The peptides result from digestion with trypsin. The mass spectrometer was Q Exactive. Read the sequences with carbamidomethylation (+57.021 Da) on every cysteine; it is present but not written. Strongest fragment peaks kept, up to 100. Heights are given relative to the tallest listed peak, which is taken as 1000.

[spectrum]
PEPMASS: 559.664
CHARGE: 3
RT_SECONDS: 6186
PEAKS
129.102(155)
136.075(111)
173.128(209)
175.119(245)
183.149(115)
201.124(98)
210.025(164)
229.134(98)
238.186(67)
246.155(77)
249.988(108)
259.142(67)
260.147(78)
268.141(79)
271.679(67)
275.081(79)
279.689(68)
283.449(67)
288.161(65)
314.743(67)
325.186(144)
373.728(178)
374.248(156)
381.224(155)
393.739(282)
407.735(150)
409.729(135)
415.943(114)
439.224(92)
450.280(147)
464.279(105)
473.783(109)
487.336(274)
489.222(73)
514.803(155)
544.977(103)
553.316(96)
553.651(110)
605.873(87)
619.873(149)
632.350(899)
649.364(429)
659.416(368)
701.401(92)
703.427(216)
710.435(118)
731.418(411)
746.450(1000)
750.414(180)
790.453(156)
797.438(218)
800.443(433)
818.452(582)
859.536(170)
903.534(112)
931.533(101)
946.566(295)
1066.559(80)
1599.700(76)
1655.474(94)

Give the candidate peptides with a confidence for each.
[Gln->pyro-Glu]-QRLPPGVSLSTALKAR (very strong, 99%)

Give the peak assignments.
175.119 is y1 | 246.155 is y2 | 374.248 is y3 | 487.336 is y4 | 279.689 is y5++ | 659.416 is y6 | 746.450 is y7 | 373.728 is y7++ | 859.536 is y8 | 946.566 is y9 | 473.783 is y9++ | 268.141 is b2 | 381.224 is b3 | 632.350 is b6 | 731.418 is b7 | 818.452 is b8 | 409.729 is b8++ | 931.533 is b9 | 514.803 is y10-NH3++ | 800.443 is b8-H2O | 703.427 is a7 | 790.453 is a8 | 903.534 is a9 | 173.128 is internal SL-CO | 201.124 is internal SL

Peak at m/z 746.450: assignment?
mz=746.450; ion=y7; description=the last 7 residues (STALKAR), charge 1+